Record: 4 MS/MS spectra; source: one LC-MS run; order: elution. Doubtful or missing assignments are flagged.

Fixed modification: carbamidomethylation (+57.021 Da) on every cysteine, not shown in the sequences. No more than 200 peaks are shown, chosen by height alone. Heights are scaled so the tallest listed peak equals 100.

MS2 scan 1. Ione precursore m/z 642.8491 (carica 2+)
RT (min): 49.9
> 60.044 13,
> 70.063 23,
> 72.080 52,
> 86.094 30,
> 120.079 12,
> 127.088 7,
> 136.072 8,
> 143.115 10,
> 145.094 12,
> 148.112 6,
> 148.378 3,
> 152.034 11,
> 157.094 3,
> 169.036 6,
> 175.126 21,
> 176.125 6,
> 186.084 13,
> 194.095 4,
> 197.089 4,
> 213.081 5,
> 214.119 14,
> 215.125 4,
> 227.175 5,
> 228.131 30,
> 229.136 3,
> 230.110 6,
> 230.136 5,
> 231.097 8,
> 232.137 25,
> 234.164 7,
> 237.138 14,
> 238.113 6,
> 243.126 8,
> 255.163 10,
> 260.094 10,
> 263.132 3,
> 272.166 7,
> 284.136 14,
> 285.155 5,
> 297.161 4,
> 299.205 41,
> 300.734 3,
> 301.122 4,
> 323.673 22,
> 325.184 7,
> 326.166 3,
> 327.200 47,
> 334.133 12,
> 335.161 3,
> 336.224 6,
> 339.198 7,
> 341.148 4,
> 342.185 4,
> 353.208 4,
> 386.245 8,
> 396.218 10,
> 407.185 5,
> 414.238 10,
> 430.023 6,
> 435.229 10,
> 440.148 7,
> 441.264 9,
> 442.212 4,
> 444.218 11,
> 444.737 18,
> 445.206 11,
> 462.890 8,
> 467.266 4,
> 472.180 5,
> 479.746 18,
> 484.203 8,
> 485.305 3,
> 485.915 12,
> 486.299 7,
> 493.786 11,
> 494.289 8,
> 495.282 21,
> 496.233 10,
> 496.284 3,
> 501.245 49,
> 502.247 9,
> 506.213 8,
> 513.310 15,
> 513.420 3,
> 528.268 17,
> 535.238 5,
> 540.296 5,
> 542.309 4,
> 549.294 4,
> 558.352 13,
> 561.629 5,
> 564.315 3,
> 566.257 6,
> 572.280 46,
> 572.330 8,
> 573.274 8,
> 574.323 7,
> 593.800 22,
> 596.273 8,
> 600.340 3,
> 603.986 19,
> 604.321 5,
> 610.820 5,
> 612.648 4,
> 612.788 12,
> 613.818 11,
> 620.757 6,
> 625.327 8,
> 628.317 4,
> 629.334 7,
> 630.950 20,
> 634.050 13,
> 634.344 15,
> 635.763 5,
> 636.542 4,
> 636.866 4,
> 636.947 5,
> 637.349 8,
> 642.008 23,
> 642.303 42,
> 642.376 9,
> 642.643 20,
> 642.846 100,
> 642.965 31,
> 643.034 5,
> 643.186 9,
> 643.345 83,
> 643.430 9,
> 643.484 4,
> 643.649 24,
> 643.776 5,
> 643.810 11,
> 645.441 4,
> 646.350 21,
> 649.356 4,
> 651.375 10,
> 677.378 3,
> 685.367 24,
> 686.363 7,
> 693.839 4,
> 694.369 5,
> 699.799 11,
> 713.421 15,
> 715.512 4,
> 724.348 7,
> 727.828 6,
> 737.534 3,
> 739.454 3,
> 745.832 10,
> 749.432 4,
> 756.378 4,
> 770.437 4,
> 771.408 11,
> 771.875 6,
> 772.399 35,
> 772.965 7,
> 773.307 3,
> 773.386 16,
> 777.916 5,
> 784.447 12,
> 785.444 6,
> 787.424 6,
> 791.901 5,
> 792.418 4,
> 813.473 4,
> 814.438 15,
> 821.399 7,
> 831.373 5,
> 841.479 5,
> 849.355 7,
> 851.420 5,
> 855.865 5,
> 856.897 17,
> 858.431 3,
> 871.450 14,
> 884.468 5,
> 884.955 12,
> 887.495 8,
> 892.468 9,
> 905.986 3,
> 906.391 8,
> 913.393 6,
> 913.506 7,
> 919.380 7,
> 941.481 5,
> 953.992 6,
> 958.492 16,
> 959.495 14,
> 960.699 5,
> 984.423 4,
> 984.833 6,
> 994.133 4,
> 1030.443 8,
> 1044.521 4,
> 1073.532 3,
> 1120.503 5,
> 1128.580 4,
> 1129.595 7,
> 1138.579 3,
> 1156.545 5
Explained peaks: 232.137: y2, 444.218: y4, 501.245: y5, 572.280: y6, 685.367: y7, 772.399: y8, 871.450: y9, 958.492: y10, 479.746: y10^2, 228.131: b3, 327.200: b4, 414.238: b5, 513.310: b6, 600.340: b7, 713.421: b8, 784.447: b9, 841.479: b10, 941.481: y10-NH3, 396.218: b5-H2O, 495.282: b6-H2O, 143.115: a2, 299.205: a4, 485.305: a6, 634.344: p-NH3^2, 642.846: p^2, 214.119: int. GGV, 60.044: imm S, 70.063: imm P, 72.080: imm V, 86.094: imm L/I, 229.136: b3 13C, 496.284: b6-H2O 13C, 502.247: y5 13C, 785.444: b9 13C, 959.495: y10 13C
Best match: IGGVSVSLAGPDGR
Confidence: 0.75
Runners-up: none of these (confidence 0.25)

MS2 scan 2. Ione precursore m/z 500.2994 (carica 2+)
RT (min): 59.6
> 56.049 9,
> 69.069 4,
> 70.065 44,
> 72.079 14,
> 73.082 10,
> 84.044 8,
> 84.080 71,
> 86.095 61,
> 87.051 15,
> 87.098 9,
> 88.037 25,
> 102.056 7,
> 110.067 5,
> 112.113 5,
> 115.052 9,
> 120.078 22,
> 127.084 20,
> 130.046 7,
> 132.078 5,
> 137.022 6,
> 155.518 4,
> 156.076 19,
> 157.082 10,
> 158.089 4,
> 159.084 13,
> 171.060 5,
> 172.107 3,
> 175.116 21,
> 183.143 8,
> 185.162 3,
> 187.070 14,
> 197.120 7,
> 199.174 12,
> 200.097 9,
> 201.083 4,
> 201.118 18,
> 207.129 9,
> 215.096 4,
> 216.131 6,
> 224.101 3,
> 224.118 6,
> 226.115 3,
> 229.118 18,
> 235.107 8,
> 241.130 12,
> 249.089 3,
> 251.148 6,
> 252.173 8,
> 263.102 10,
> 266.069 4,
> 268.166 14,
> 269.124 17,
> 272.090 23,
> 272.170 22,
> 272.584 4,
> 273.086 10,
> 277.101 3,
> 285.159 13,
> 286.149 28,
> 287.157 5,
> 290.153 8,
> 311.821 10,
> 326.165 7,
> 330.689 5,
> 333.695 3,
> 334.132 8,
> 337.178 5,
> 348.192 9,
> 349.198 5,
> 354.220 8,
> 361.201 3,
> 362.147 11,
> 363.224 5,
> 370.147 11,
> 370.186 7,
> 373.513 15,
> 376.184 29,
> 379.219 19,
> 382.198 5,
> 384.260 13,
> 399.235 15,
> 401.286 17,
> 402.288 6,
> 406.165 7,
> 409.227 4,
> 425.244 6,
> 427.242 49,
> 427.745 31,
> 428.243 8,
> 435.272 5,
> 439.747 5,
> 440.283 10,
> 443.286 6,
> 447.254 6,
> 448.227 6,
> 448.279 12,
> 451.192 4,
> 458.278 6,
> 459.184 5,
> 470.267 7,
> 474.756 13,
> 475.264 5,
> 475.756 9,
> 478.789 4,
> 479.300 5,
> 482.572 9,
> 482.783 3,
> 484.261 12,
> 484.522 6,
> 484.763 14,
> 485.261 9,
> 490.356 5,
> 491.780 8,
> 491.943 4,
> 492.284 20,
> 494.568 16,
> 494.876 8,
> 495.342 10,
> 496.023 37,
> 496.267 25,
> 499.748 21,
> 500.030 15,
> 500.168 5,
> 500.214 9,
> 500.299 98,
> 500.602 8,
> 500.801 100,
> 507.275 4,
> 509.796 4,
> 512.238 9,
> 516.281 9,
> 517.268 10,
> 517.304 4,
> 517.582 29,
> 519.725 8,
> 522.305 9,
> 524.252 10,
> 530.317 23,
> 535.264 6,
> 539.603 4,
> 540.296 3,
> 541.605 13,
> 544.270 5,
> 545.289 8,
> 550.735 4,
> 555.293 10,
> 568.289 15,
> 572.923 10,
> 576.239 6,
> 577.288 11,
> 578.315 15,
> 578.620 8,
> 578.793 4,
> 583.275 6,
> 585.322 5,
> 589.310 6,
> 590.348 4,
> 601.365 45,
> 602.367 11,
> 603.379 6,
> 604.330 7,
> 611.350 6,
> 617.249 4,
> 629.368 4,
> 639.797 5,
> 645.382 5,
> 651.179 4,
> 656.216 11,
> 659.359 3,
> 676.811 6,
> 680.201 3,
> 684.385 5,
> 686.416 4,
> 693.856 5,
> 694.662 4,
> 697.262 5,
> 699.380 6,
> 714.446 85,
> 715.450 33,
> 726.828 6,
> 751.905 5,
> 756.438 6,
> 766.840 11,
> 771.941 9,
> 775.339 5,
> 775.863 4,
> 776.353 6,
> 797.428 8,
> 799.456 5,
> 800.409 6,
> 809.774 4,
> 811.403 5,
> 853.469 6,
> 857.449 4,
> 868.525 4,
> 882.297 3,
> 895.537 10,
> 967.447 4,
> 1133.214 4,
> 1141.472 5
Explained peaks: 175.116: y1, 401.286: y3, 530.317: y4, 601.365: y5, 714.446: y6, 443.286: y7^2, 286.149: b2, 399.235: b3, 470.267: b4, 158.089: y1-NH3, 384.260: y3-NH3, 868.525: y7-NH3, 269.124: b2-NH3, 348.192: b6-NH3^2, 491.780: p-NH3^2, 500.299: p^2, 84.044: imm E-H2O, 86.095: imm L/I, 102.056: imm E, 87.098: imm L/I 13C, 402.288: y3 13C, 500.801: p^2 13C, 602.367: y5 13C, 715.450: y6 13C
Best match: NK(+43.01)LAELLR
Confidence: 0.85
Runners-up: (+43.01)-NKLAELLR (confidence 0.05)
Localization is not certain.
Monoisotopic mass: 998.5873 Da; Error: -3.0 ppm; Matched intensity: 28%; Backbone bonds with an ion: 6 of 7; Protein: Heat shock cognate protein 80 (L484_020213, W9RXY8); Order not fixed by the main ion series: none

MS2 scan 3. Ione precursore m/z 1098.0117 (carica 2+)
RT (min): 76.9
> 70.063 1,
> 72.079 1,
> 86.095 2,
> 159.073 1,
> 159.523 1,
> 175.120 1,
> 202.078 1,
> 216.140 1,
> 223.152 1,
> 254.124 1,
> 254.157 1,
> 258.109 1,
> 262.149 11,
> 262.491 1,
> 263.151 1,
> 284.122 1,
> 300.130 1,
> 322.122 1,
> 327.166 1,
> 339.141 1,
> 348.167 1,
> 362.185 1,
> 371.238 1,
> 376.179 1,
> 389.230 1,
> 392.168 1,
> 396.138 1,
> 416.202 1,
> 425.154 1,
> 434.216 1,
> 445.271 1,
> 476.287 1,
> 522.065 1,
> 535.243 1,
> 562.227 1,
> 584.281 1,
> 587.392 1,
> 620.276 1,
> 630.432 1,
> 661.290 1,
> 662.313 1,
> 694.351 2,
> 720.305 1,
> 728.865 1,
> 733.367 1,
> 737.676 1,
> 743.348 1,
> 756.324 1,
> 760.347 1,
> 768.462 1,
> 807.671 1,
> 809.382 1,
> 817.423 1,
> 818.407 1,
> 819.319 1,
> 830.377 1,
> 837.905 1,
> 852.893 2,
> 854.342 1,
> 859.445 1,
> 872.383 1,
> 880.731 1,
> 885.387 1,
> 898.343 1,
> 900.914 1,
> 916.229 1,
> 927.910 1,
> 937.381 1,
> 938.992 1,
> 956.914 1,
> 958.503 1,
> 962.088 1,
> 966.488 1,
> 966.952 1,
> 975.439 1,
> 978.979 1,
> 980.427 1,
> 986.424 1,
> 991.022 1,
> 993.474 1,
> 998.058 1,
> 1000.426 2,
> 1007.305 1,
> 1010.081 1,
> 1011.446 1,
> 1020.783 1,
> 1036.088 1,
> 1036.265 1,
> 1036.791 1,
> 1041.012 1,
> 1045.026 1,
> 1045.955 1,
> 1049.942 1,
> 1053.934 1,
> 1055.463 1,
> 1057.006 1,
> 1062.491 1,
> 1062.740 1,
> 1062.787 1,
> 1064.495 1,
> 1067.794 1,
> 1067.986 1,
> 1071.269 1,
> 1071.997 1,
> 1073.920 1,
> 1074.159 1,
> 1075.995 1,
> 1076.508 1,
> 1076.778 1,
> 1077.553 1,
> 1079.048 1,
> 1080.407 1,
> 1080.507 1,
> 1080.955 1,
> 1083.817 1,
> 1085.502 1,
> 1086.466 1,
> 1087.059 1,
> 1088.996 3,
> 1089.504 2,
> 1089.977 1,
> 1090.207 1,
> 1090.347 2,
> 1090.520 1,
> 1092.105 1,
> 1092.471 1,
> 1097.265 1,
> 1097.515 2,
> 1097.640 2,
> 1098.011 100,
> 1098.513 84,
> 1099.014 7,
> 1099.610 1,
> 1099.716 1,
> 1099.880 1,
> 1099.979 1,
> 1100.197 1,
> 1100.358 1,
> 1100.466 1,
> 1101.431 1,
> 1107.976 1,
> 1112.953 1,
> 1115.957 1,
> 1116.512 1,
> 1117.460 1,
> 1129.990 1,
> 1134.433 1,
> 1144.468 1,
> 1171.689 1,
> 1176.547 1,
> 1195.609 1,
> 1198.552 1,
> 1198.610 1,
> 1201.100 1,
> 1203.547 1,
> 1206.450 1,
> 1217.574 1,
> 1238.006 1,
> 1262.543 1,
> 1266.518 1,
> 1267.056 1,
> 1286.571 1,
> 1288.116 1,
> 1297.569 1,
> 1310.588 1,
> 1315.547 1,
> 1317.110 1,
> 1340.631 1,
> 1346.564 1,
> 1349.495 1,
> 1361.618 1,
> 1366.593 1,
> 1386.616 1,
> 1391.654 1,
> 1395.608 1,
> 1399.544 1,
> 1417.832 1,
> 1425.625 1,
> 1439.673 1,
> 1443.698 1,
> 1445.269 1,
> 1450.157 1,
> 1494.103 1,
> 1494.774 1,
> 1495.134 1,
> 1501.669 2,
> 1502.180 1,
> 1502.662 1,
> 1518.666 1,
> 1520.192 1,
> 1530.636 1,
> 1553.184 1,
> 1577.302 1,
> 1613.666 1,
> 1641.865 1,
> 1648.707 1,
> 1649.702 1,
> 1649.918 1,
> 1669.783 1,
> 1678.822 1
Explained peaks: 175.120: y1, 262.149: y2, 694.351: y6, 809.382: y7, 1195.609: y11, 1439.673: y13, 927.910: y16^2, 885.387: b8, 1000.426: b9, 1198.552: b11, 1386.616: b13, 1501.669: b14, 1648.707: b15, 980.427: y9-NH3, 1088.996: p-H2O^2, 1098.011: p^2, 72.079: imm V, 86.095: imm L/I, 263.151: y2 13C, 1089.504: p-H2O^2 13C, 1098.513: p^2 13C, 1099.014: p^2 13C2, 1502.662: b14 13C, 1649.702: b15 13C
Best match: GILGYTEEDVVSTDFIGDSR with a sodium ion in place of a proton (+21.982 Da); the site is not settled
Confidence: 0.40
Runners-up: none of these (confidence 0.60)

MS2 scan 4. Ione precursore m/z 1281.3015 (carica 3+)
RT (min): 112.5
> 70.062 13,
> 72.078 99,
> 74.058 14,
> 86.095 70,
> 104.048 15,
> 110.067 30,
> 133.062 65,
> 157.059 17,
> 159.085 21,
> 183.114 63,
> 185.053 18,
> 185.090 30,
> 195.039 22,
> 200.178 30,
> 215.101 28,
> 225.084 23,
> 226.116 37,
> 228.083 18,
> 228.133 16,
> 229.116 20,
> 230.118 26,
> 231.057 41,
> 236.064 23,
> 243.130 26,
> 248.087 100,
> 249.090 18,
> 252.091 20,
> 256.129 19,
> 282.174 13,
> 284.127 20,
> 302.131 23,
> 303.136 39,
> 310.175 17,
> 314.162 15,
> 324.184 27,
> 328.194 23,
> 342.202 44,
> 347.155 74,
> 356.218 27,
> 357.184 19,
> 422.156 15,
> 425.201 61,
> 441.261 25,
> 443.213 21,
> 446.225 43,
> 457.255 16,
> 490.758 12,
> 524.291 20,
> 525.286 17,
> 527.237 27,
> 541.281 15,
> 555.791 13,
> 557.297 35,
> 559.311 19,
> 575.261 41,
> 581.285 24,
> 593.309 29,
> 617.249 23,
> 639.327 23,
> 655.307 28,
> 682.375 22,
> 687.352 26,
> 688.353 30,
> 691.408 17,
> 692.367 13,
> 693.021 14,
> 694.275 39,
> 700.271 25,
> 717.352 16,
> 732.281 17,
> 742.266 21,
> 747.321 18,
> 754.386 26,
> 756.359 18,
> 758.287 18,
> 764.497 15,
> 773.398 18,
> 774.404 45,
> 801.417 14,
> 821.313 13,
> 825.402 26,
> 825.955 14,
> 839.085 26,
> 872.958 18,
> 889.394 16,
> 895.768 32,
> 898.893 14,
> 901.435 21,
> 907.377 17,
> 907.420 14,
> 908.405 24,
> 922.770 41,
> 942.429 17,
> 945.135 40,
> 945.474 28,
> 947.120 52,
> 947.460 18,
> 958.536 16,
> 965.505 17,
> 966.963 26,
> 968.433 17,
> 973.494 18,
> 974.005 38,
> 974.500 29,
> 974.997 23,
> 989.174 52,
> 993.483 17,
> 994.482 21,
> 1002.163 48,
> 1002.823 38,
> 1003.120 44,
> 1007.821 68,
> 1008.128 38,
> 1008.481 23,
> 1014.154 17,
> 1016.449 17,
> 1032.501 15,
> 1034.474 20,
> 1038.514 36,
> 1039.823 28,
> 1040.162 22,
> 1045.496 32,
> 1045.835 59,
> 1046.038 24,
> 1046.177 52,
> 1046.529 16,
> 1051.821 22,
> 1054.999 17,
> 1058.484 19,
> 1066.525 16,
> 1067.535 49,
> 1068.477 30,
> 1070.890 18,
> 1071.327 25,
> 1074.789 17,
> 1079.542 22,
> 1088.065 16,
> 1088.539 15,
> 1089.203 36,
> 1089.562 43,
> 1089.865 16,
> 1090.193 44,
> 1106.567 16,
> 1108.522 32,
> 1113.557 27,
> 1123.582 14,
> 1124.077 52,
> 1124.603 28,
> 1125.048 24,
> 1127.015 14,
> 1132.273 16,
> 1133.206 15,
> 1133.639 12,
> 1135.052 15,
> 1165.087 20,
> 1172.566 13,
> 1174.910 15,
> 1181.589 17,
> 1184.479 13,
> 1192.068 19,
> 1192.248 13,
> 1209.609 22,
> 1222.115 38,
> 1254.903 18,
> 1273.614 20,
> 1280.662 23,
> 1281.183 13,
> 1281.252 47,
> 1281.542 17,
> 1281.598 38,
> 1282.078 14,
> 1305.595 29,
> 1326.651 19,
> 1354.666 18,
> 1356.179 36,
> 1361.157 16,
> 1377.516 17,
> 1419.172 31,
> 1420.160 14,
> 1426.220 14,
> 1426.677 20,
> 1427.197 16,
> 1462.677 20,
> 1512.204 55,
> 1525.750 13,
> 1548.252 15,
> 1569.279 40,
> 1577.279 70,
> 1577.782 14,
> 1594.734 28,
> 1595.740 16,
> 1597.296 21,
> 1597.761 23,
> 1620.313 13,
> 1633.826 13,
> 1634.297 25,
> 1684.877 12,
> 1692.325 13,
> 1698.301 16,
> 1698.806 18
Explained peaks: 133.062: y1, 248.087: y2, 347.155: y3, 446.225: y4, 575.261: y5, 688.353: y6, 801.417: y7, 1594.734: y14, 302.131: b3, 527.237: b5, 754.386: b8, 825.402: b9, 1038.514: b11, 966.963: b20^2, 1123.582: b23^2, 1354.666: b27^2, 1419.172: b28^2, 231.057: y2-NH3, 1620.313: y31-NH3^2, 185.053: b2-H2O, 284.127: b3-H2O, 1079.542: b22-NH3^2, 228.133: int. GGL, 256.129: int. APS, 342.202: int. IEV, 356.218: int. LIE, 443.213: int. EVVD, 72.078: imm V, 74.058: imm T, 86.095: imm L/I, 249.090: y2 13C, 1124.077: b23^2 13C, 1595.740: y14 13C
Best match: SDVPQGGLANVAATVMNLHGLEAPSN(+0.98)YETTLIEVVDN isolated at M+2
Confidence: 0.40
Runners-up: SDVPQGGLANVAATVMNLHGLEAPSNYETTLIEVVDN isolated at M+3 (confidence 0.35); SDVPQGGLANVAATVMN(+0.98)LHGLEAPSNYETTLIEVVDN isolated at M+2 (confidence 0.15)
A deamidated peptide is hard to tell from a heavier isotope of the unmodified one.
Protein: 2,3-bisphosphoglycerate-independent phosphoglycerate mutase (L484_022764, W9SCE4)

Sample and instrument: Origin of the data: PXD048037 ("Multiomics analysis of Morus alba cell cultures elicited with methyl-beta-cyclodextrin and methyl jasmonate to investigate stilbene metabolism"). Species: Morus alba. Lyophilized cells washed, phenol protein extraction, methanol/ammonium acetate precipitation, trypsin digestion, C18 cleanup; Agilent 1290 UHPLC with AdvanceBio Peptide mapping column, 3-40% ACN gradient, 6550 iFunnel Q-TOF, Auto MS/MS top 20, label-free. The sample: material: suspension culture cells; extract: total protein, phenol extraction, tryptic digest. Digestion protease: trypsin. Fragmentation was carried out by CID, with 6550 iFunnel Q-TOF LC/MS as the instrument.